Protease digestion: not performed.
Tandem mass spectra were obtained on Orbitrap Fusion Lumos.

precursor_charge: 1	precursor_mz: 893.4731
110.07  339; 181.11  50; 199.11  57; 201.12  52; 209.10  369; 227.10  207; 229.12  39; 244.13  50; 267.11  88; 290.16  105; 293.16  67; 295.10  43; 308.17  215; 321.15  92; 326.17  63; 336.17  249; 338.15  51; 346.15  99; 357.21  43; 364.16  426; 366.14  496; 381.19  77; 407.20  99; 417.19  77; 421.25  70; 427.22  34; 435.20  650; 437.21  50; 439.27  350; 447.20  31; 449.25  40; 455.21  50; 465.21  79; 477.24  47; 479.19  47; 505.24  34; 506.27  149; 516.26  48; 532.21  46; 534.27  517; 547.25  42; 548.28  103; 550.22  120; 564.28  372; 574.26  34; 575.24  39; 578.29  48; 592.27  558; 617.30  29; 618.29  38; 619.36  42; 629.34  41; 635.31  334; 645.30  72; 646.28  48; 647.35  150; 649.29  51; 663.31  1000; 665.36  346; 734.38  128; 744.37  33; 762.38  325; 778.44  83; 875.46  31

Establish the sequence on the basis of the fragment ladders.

Precursor at m/z 893.4731 and 1+, hence neutral mass 892.466 Da.

The y-ion series, read from the C-terminus, with a start of 19.018 (water plus a proton):
y ion 439.27: +420.25 = an unassigned stretch
y ion 665.36: +226.09 = a gap, perhaps E + P
y ion 778.44: +113.08 = L/I
Step from the last y ion to MH+: 115.03 = D

b-ion series, N-terminus onward, starting at 1.007 (a proton):
b2 229.12: +228.11 = a gap, perhaps D + L/I, or E + V, or M + P
b3 326.17: +97.05 = P
b4 455.21: +129.04 = E
b5 592.27: +137.06 = H
b6 663.31: +71.04 = A
b7 762.38: +99.07 = V
End of the b ladder to MH+ - H2O: 113.08 = L/I

The spectrum matches DLPEHAVL, whose calculated mass is 892.465 Da. The mass differences alone cannot distinguish L from I.

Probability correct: 0.99
Assigned peaks:
| m/z | ion |
|---|---|
| 439.27 | y4+ |
| 665.36 | y6+ |
| 778.44 | y7+ |
| 229.12 | b2+ |
| 326.17 | b3+ |
| 455.21 | b4+ |
| 592.27 | b5+ |
| 663.31 | b6+ |
| 762.38 | b7+ |
| 421.25 | y4-H2O+ |
| 647.35 | y6-H2O+ |
| 574.26 | b5-H2O+ |
| 645.30 | b6-H2O+ |
| 744.37 | b7-H2O+ |
| 201.12 | a2+ |
| 427.22 | a4+ |
| 564.28 | a5+ |
| 635.31 | a6+ |
| 734.38 | a7+ |
| 875.46 | parent-H2O+ |
| 308.17 | int HAV |
| 338.15 | int EHA |
| 346.15 | int PEH-H2O |
| 364.16 | int PEH |
| 435.20 | int PEHA |
| 437.21 | int EHAV |
| 477.24 | int LPEH |
| 534.27 | int PEHAV |
| 110.07 | imm(H) |